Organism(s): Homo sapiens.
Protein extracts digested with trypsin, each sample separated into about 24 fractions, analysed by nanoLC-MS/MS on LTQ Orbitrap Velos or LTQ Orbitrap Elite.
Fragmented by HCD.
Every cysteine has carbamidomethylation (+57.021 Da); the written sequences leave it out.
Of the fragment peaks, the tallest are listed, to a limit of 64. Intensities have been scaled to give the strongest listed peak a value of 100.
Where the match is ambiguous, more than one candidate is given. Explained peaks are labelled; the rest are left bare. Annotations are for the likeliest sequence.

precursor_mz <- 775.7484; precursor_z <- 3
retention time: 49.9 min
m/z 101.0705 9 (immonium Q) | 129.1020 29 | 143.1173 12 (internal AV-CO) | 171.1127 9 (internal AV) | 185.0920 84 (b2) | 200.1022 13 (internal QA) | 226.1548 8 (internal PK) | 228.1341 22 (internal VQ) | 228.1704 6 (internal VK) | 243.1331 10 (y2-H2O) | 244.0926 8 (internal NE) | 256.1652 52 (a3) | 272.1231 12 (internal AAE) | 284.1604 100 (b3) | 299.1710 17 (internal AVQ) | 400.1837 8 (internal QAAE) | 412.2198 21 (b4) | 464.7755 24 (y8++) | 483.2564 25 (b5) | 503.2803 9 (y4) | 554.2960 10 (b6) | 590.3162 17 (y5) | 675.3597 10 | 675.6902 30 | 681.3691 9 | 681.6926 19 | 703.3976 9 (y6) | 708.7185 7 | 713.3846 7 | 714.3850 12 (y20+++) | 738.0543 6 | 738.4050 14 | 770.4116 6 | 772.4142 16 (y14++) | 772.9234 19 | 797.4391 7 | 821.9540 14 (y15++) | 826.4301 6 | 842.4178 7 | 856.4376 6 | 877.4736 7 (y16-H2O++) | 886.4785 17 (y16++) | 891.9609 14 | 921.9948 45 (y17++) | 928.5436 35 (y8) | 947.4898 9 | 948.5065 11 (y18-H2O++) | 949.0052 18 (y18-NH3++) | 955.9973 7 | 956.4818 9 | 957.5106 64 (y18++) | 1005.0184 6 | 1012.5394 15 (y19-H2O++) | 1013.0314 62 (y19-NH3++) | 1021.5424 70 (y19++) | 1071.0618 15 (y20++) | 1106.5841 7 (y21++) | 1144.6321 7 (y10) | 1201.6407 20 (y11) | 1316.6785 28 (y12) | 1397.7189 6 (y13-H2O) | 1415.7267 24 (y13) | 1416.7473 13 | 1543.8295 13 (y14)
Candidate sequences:
* [+42.0106]-AAVQAAEVKVDGSEPKLSKNEL 99%
Molecular formula: C100H169N27O36; Monoisotopic mass: 2324.2224 Da; Share of listed intensity explained: 80%; Backbone bonds with an ion: 16 of 21; From protein: Lysine--tRNA ligase (KARS1, Q15046); Protein positions: 2-23; Precursor neutral mass: 2324.223 Da; Residues the ladder does not order: S13-E14, P15-K16, K19-L22